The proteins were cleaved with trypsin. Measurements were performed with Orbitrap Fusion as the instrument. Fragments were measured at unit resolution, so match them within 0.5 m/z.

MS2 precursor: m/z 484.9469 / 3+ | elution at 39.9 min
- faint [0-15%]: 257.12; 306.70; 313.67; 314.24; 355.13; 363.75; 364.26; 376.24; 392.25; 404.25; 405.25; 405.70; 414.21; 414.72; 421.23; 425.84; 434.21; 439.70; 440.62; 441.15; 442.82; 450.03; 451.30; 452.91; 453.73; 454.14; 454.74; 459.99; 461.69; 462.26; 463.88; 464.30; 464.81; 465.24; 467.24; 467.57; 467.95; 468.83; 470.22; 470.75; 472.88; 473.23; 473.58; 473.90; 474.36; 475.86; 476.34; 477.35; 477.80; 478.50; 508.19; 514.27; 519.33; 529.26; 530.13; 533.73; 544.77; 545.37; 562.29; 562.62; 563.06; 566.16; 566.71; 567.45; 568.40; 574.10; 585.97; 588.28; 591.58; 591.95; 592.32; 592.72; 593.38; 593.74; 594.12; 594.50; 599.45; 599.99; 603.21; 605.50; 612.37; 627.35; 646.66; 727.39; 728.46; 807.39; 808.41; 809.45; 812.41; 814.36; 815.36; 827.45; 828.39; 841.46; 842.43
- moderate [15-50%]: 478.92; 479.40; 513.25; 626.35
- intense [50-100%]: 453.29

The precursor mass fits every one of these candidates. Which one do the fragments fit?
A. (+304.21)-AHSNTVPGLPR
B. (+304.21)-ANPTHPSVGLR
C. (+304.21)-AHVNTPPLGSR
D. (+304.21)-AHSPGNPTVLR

C, i.e. (+304.21)-AHVNTPPLGSR. Matched b and y fragment ions: 7 for A, 4 for B, 17 for C and 6 for D.

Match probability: 99%
Identified fragments: y5+ at 529.26, y6+ at 626.35, y6++ at 313.67, y7+ at 727.39, y8+ at 841.46, y8++ at 421.23, b1+ at 376.24, b2+ at 513.25, b3+ at 612.37, b4++ at 363.75, b5+ at 827.45, b5-H2O++ at 405.25, b5++ or y4-H2O+ at 414.21, precursor-H2O+++ at 478.92, b2+ isotope at 514.27, y5+ isotope at 530.13, y6+ isotope at 627.35, y7+ isotope at 728.46, b5+ isotope at 828.39, y8+ isotope at 842.43